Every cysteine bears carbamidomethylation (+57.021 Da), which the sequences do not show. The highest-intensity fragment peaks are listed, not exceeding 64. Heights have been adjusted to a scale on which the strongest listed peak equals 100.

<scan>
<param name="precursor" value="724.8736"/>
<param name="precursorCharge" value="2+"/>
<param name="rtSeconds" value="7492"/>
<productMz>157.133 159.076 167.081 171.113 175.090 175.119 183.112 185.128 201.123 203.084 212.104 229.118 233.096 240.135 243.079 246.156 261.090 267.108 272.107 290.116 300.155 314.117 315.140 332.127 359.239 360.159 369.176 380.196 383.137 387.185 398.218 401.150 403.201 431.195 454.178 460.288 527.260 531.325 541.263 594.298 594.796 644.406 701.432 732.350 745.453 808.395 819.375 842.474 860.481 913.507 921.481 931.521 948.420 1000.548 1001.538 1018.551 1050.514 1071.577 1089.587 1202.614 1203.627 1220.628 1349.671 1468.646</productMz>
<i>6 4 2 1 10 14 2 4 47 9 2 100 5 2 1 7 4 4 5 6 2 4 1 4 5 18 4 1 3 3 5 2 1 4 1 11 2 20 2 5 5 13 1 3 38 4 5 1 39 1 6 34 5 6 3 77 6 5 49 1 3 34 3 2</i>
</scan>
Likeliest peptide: VEMASADTLATLAR
ID confidence: 0.99
Not ruled out: nothing close
Modifications: none; Formula: C60H105N17O22S; Monoisotopic mass: 1447.7341 Da; Precursor error: -1.0 ppm; Intensity explained: 86%; Bond coverage: 13 of 13; Neutral mass: 1447.733 Da; Residues whose order the peaks leave open: none
Fragment annotation:
m/z 157.13: int(LA-CO)
m/z 159.08: int(AS)
m/z 175.09: int(MA-CO)
m/z 175.12: y1
m/z 185.13: int(LA)
m/z 201.12: a2
m/z 203.08: int(MA)
m/z 229.12: b2
m/z 233.10: int(EM-CO)
m/z 243.08: int(EM-H2O)
m/z 246.16: y2
m/z 261.09: int(EM)
m/z 272.11: int(MAS-H2O)
m/z 290.12: int(MAS)
m/z 314.12: int(EMA-H2O)
m/z 332.13: int(EMA)
m/z 359.24: y3
m/z 360.16: b3
m/z 403.20: a4
m/z 431.20: b4
m/z 460.29: y4
m/z 531.33: y5
m/z 644.41: y6
m/z 745.45: y7
m/z 842.47: y8-H2O
m/z 860.48: y8
m/z 913.51: y9-H2O
m/z 931.52: y9
m/z 1000.55: y10-H2O
m/z 1018.55: y10
m/z 1071.58: y11-H2O
m/z 1089.59: y11
m/z 1202.61: y12-H2O
m/z 1220.63: y12
m/z 1349.67: y13

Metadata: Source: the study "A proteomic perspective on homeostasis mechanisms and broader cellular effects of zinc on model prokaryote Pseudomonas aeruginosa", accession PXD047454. The sample material stems from Pseudomonas aeruginosa PAO1. Proteomic study of how zinc availability affects Pseudomonas aeruginosa, comparing cultures grown in M9 minimal medium with or without 14.2 µM added Zn2+. Strain MPAO1 and a cntM knockout unable to make the zinc-complexing metabolite pseudopaline were used, with biological triplicates analysed by both DDA and DIA. Conditions of this sample: material: cells; medium: M9 minimal medium; time: 16 h (mid-log phase). Digested with trypsin. Instrument = Q Exactive.